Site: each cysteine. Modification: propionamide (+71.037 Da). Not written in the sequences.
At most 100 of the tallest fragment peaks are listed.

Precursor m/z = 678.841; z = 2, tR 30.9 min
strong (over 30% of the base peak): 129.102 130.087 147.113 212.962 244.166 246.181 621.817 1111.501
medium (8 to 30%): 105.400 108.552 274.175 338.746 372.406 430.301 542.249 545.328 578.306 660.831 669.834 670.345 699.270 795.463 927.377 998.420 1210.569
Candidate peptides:
#1 GGSGSSEHLDALVK (99%)
Modified residues: none
Formula: C56H93N17O22
Theoretical neutral mass: 1355.6681 Da
Bond coverage: 9 of 13
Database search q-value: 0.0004
From protein: Glutaredoxin-related protein 5, mitochondrial (GLRX5, A6QLZ6)
Observed mass: 1355.667 Da
Peptide ends: one end was not made by the enzyme
Residues whose order the peaks leave open: G4-E7
Assignments:
m/z 129.10: y1-H2O
m/z 130.09: y1-NH3
m/z 147.11: y1
m/z 246.18: y2
m/z 430.30: y4
m/z 545.33: y5
m/z 578.31: y11^2
m/z 621.82: y12^2
m/z 669.83: precursor-H2O^2
m/z 699.27: b8
m/z 795.46: y7
m/z 927.38: b10
m/z 998.42: b11
m/z 1111.50: b12
m/z 1210.57: b13

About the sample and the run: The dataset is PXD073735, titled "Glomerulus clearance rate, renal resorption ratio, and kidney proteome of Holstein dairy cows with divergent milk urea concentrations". Species: Bos taurus. The sample: strain: German Holstein; material: kidney cortex and medulla; medium: total mixed ration, 15% crude protein. Proteolysis was carried out with trypsin. Instrument used: Q Exactive HF.